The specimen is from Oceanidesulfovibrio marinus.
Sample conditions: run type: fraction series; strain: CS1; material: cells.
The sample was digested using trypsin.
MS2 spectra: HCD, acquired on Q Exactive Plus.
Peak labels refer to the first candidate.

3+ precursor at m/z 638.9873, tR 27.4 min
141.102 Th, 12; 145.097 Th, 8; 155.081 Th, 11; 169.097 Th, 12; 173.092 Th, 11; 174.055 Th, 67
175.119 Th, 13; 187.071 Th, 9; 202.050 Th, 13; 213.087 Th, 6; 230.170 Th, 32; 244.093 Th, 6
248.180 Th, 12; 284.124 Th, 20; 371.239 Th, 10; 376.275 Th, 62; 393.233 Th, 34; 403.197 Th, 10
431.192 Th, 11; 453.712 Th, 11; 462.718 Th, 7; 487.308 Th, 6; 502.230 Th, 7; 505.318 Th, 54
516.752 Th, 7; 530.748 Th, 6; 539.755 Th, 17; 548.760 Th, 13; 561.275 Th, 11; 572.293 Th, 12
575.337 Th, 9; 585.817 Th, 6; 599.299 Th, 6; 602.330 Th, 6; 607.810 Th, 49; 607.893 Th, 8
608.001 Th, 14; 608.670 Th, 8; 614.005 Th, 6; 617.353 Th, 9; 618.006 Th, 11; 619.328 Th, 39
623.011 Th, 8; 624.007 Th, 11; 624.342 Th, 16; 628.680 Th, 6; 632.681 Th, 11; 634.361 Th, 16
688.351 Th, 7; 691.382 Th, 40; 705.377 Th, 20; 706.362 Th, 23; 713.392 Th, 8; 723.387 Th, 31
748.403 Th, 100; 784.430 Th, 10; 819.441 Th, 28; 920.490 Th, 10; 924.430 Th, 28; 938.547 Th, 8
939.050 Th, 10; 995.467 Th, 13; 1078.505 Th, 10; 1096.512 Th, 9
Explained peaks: {"y1 +K[TMT6plex]": 376.275, "y2 +E": 505.318, "y3 +E": 634.361, "y4 +G": 691.382, "y5 +G": 748.403, "y6 +A": 819.441, "y7 +T": 920.490, "b1 +[TMT6plex]-Y": 393.233, "b3 +PE": 619.328, "b4 +S": 706.362, "b5 +W[Dioxidation]": 924.430, "b6 +A": 995.467, "b7 +T": 1096.512, "y2-H2O": 487.308, "b4-H2O": 688.351, "b7-H2O": 1078.505, "internal AT-CO": 145.097, "internal AT-H2O": 155.081, "internal AT": 173.092, "internal GE": 187.071, "internal GGE": 244.093, "intact tag": 230.170}
Peptide call: [TMT6plex]-YPESW[Dioxidation]ATAGGEEK[TMT6plex]
Est. probability: 0.90
Lower-ranked matches: none found
Modifications: a TMT 6/10/11-plex tag on the N-terminus, dioxidation on W5 and a TMT 6/10/11-plex tag on K13 | Elemental formula: C79[13C]8H129N17[15N]2O29 | Monoisotopic mass: 1913.9413 Da | Error: -0.6 ppm | Share of listed intensity explained: 50% | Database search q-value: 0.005 | From protein: Pyruvate:ferredoxin oxidoreductase (nifJ, A0ABX6NC80) | Observed mass: 1913.940 Da